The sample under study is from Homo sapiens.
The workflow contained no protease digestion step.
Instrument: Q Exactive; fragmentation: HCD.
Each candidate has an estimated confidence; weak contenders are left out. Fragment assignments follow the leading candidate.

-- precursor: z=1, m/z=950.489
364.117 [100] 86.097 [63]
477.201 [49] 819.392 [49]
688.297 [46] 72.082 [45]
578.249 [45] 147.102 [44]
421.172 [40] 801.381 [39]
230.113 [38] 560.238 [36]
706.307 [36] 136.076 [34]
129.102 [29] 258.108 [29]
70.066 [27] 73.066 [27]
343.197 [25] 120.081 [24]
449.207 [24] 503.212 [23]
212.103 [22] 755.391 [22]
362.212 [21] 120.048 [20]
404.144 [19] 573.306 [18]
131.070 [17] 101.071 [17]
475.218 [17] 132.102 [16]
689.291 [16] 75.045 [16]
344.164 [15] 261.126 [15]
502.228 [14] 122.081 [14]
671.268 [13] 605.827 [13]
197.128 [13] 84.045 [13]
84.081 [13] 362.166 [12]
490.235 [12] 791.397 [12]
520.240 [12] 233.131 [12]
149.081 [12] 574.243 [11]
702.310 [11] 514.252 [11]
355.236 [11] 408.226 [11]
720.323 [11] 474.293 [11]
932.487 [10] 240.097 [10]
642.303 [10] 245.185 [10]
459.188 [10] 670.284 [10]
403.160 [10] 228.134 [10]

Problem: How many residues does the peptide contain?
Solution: 8 residues in total.

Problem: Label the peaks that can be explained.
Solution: imm(E-H2O) = 84.045; imm(L/I) = 86.097; imm(Q) = 101.071; y(1) = 132.102; y(2) = 245.185; internal-ITQ = 343.197; y(3)-H2O = 355.236; b(3) = 364.117; a(4) = 449.207; b(4)-H2O = 459.188; y(4) = 474.293; b(4) = 477.201; internal-M[Oxidation]ITQ = 490.235; b(5)-CH4SO = 514.252; b(5)-H2O = 560.238; b(5) = 578.249; b(6)-H2O = 688.297; b(6) = 706.307; b(7)-CH4SO = 755.391; a(7) = 791.397; b(7)-H2O = 801.381; b(7) = 819.392

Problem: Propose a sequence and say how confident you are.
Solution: SEM[Oxidation]ITQLL, firm

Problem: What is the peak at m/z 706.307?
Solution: Ion: b(6). m/z: 706.307. Corresponds to the first 6 residues (SEMITQ), charge 1+.

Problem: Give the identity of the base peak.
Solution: What appears at m/z 364.117 is b(3), namely the first 3 residues (SEM), charge 1+.